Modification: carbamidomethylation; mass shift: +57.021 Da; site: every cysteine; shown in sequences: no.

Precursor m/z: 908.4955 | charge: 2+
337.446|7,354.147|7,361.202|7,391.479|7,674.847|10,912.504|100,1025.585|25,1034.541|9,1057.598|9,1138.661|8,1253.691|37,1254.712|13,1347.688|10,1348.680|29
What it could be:
#1 SAFSGIDLLPNNILWR [0.90]
Elemental formula: C84H130N22O23
Precursor error: +4.7 ppm
Intensity explained: 64%
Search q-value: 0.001
From protein: Asparagine synthetase [glutamine-hydrolyzing] (NEZAVI_LOCUS5602, A0A9P0EAP7)
Location: 455-470
Taxon: Nezara viridula
Order taken from the database: S1-I6, P10-L14, W15-R16
Assigned peaks:
361.202: y(2)
912.504: y(7)
1025.585: y(8)
1138.661: y(9)
1253.691: y(10)

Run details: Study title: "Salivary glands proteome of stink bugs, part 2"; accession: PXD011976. Organism: Nezara viridula. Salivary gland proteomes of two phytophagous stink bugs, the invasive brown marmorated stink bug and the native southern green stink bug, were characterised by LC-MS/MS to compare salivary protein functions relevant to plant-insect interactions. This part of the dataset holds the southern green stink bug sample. The sample: material: salivary glands; sex and stage: mature female; extract: soluble protein extract, trypsin digest. The proteins were cleaved with trypsin. Data acquired on Q Exactive Plus.